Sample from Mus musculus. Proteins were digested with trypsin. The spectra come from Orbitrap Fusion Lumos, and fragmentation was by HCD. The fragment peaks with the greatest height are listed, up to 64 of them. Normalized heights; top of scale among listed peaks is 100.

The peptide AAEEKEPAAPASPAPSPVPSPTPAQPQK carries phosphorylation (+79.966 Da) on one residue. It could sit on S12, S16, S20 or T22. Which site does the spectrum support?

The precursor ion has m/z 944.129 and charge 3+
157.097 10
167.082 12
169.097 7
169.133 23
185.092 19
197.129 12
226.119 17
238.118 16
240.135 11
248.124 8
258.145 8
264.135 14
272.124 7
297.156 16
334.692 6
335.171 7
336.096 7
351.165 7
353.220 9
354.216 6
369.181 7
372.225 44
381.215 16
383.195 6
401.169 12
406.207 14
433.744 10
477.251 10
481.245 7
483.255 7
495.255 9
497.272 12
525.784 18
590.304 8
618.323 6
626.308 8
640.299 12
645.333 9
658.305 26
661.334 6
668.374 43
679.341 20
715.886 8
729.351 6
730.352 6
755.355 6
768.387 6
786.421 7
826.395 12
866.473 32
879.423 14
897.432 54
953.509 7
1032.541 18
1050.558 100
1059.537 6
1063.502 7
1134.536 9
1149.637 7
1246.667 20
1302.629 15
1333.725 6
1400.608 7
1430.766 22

The modification is on S12: AAEEKEPAAPAS[Phospho]PAPSPVPSPTPAQPQK. S12, not S16, is consistent with y(14)^2 at 715.886, b(14) at 1400.608 and y(14) at 1430.766. There is a fit between y(10) at 1050.558, y(12) at 1246.667 and y(14) at 1430.766 and S12, and none between y(10) at 1050.558, y(12) at 1246.667 and y(14) at 1430.766 and S20. It is S12, and not T22, that fits y(8) at 866.473, y(10) at 1050.558 and y(14) at 1430.766.

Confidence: 99%
Ion assignments:
| m/z | ion |
|---|---|
| 157.10 | internal PS-28 |
| 167.08 | internal PS-18 |
| 169.10 | internal PA |
| 169.13 | internal PV-28 |
| 185.09 | internal PS |
| 197.13 | internal PV |
| 226.12 | internal QP |
| 240.14 | internal PAA |
| 258.15 | y(2)-17 |
| 272.12 | b(3) |
| 297.16 | internal PAQ |
| 334.69 | y(6)^2 |
| 336.10 | internal PAS[Phospho] |
| 354.22 | y(3)-18 |
| 369.18 | b(7)-18^2 |
| 372.23 | y(3) |
| 381.22 | internal PSPV |
| 383.20 | internal PSPT |
| 401.17 | b(4) |
| 433.74 | y(8)^2 |
| 477.25 | y(9)^2 |
| 483.26 | y(4)-17 |
| 495.26 | internal PTPAQ |
| 525.78 | y(10)^2 |
| 640.30 | b(6)-18 |
| 658.31 | b(6) |
| 668.37 | y(6) |
| 715.89 | y(14)^2 |
| 755.36 | b(7) |
| 826.40 | b(8) |
| 866.47 | y(8) |
| 879.42 | b(9)-18 |
| 897.43 | b(9) |
| 953.51 | y(9) |
| 1032.54 | y(10)-18 |
| 1050.56 | y(10) |
| 1134.54 | b(12)-98 |
| 1149.64 | y(11) |
| 1246.67 | y(12) |
| 1302.63 | b(14)-98 |
| 1333.73 | y(13) |
| 1400.61 | b(14) |
| 1430.77 | y(14) |